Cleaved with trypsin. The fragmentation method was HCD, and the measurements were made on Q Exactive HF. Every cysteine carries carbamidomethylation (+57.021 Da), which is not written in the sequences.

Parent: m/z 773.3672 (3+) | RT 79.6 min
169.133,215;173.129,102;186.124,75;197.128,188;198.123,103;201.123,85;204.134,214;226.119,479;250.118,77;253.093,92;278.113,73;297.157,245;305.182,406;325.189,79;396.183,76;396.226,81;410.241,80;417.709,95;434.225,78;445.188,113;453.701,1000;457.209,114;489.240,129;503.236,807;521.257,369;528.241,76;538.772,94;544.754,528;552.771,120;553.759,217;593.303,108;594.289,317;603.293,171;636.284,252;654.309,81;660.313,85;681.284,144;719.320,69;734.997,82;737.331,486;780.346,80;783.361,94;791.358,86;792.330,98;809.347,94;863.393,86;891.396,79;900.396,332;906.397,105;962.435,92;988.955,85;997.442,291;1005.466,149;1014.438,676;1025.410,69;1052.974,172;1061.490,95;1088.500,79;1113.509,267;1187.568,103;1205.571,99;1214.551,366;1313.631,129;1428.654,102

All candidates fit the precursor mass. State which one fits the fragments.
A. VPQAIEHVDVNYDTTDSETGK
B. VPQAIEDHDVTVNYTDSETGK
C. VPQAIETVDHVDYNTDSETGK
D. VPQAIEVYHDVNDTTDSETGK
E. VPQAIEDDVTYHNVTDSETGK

Answer: B
The matched b and y ions number 11 for A, 22 for B, 12 for C, 11 for D and 12 for E.

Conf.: confident
Matched peaks: 169.133 -> a2; 173.129 -> internal-VT-28; 186.124 -> y2-18; 197.128 -> b2; 198.123 -> internal-PQ-28; 201.123 -> internal-VT; 204.134 -> y2; 226.119 -> internal-PQ; 250.118 -> internal-NY-28; 253.093 -> internal-DH; 278.113 -> internal-NY; 297.157 -> internal-PQA; 305.182 -> y3; 325.189 -> b3; 396.226 -> b4; 410.241 -> internal-PQAI; 434.225 -> y4; 503.236 -> b9(2+); 521.257 -> y5; 552.771 -> b10(2+); 594.289 -> b11-18(2+); 603.293 -> b11(2+); 636.284 -> y6; 654.309 -> internal-PQAIED; 719.320 -> y7-18; 737.331 -> y7; 783.361 -> y14(2+); 900.396 -> y8; 1005.466 -> b9; 1014.438 -> y9; 1052.974 -> y19-17(2+); 1061.490 -> y19(2+); 1113.509 -> y10; 1187.568 -> b11-18; 1205.571 -> b11; 1214.551 -> y11; 1313.631 -> y12; 1428.654 -> y13